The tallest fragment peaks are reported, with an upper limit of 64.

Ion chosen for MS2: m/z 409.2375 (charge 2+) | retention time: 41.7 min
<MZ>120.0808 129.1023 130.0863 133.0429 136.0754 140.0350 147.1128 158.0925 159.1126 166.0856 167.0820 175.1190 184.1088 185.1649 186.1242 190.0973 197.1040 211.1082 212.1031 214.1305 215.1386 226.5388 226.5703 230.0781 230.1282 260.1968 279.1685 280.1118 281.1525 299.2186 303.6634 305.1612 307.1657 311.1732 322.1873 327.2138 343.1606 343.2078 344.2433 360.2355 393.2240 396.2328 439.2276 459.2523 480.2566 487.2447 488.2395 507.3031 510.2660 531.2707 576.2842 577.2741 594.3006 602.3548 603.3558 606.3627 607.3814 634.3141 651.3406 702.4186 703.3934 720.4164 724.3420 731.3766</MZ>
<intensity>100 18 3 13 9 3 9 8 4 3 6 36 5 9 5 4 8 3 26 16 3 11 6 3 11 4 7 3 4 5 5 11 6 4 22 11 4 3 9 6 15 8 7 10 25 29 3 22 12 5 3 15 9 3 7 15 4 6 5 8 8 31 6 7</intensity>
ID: PNVFGKR 0.95
Modified residues: none; Formula: C37H60N12O9; Theoretical neutral mass: 816.4606 Da; Mass error: -0.2 ppm; Explained intensity: 37%; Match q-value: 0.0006; Neutral mass: 816.460 Da; Order not fixed by the main ion series: G5-K6
Marked peaks:
m/z 120.0808: immonium F
m/z 175.1190: y1
m/z 720.4164: y6
m/z 212.1031: b2
m/z 507.3031: y4
m/z 703.3934: y6-NH3
m/z 158.0925: y1-NH3
m/z 360.2355: y3
m/z 184.1088: a2
m/z 186.1242: GK internal
m/z 311.1732: b3
m/z 343.2078: y3-NH3

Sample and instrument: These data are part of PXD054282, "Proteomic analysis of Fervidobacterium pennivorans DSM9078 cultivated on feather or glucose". Taxonomy: Fervidobacterium pennivorans DSM 9078. The sample: strain: DSM 9078; genome: CP003260. The protease used was trypsin. Spectrometer: Orbitrap Exploris 480.